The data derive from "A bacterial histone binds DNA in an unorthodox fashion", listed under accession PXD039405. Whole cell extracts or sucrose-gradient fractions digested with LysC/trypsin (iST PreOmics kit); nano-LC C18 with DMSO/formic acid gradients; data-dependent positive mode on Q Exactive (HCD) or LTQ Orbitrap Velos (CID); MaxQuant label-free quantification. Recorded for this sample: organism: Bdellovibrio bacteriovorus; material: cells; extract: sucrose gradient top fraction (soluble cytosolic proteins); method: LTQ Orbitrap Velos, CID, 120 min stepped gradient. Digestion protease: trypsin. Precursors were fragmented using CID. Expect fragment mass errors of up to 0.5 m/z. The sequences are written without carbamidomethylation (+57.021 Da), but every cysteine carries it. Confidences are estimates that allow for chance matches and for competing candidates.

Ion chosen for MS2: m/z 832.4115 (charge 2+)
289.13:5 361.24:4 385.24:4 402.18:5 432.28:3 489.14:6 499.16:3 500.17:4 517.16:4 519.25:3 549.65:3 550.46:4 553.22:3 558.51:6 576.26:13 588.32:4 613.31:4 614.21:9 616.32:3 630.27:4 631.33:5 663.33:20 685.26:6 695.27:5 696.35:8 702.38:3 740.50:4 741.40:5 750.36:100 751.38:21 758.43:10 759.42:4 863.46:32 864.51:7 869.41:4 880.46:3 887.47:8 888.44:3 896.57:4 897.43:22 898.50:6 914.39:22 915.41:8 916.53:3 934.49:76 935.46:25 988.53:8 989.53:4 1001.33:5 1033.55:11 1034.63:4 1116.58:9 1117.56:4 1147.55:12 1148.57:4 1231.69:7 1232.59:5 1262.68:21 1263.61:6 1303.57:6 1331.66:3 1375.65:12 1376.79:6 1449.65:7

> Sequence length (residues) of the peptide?
The peptide has 16 residues.

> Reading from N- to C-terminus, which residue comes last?
R (arginine).

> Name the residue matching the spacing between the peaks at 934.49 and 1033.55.
Difference 99.06, in line with valine (V) (residue mass 99.07).

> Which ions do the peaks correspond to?
289.13 b2; 361.24 y3; 385.24 b3-17; 402.18 b3; 432.28 y4; 489.14 a4; 499.16 b4-18; 500.17 b4-17; 517.16 b4; 519.25 y5; 576.26 y6; 613.31 b5-18; 614.21 b5-17; 631.33 b5; 663.33 y7; 702.38 a6; 750.36 y8; 751.38 y8 isotope; 863.46 y9; 864.51 y9 isotope; 897.43 b8-17; 898.50 b8-17 isotope; 914.39 b8; 915.41 b8 isotope; 934.49 y10; 935.46 y10 isotope; 1001.33 b9; 1033.55 y11; 1034.63 y11 isotope; 1147.55 y12; 1148.57 y12 isotope; 1232.59 b12; 1262.68 y13; 1263.61 y13 isotope; 1303.57 b13; 1375.65 y14; 1376.79 y14 isotope

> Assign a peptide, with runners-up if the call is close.
CQIDNVAISSGSASVR
How sure: 99%

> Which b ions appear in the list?
b2, b3, b4, b5, b8, b9, b12 and b13.